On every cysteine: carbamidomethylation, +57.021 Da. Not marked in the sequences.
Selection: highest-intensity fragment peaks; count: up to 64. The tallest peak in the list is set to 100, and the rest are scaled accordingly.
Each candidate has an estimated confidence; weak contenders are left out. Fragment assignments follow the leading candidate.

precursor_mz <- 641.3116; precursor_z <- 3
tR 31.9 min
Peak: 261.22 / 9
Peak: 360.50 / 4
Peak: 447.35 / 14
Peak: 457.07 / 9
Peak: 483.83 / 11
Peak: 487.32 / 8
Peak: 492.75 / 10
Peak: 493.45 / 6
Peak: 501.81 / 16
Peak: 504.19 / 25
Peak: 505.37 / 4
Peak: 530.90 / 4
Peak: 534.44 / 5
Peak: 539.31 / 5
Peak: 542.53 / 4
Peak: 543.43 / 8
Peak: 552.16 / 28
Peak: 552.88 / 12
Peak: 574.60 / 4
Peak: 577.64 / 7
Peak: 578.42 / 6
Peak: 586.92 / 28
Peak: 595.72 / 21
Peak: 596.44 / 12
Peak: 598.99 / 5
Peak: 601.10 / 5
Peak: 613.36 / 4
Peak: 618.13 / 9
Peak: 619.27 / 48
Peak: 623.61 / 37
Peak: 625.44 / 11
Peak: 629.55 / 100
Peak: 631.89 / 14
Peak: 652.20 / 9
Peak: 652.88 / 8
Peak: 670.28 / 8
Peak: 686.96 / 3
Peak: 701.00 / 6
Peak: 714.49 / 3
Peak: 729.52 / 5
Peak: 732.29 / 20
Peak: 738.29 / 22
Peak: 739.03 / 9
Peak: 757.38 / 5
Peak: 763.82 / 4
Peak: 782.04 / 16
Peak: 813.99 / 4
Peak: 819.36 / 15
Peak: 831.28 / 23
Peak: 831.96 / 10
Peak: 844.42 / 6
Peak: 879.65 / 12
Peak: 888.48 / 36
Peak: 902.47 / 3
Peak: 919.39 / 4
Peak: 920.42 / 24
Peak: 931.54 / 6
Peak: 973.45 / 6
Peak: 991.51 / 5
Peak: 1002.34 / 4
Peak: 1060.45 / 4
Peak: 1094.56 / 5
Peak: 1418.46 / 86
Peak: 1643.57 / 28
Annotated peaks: y2 = 261.22; y4 = 447.35; b10-H2O 2+ = 457.07; y10-H2O 2+ or y5-NH3 = 487.32; b11-H2O 2+ = 492.75; b11 2+ = 501.81; y5 = 504.19; y5 M+1 = 505.37; y11-H2O 2+ = 530.90; b12-H2O 2+ = 543.43; b12 2+ = 552.16; b13-H2O 2+ = 586.92; b13 2+ = 595.72; y6 = 619.27; b14 2+ or b7-H2O = 652.20; b7 = 670.28; b15-H2O 2+ = 701.00; y7 = 732.29; b16 2+ = 738.29; b8 = 757.38; b17 2+ or y17-H2O 2+ = 782.04; y8 = 819.36; b18 2+ = 831.28; b9 = 844.42; b19-H2O 2+ = 879.65; b19 2+ = 888.48; y9-H2O = 902.47; y9 = 920.42; b10 = 931.54; y10-H2O = 973.45; y10 = 991.51; b11 = 1002.34; y11-H2O = 1060.45; b15 = 1418.46
Candidate peptides:
  NRAEAGASSSATSIN(+0.98)GSVNK [0.95]
Chemical formula: C75H128N26O33
Monoisotopic mass: 1920.9137 Da
Explained intensity: 62%
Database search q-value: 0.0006
Source protein: Uncharacterized protein (NPIL_72661, A0A8X6MMH5)
Position in protein: 517-536
Precursor neutral mass: 1920.913 Da

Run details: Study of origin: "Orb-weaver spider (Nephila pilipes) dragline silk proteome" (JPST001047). The material is from Nephila pilipes. Dragline silk proteins analysed by LC-MS/MS on an LTQ Orbitrap. Experimental condition: material: dragline silk. Digestion was done with trypsin. The spectra were recorded on LTQ Orbitrap. Fragment m/z values are accurate only to about 0.5.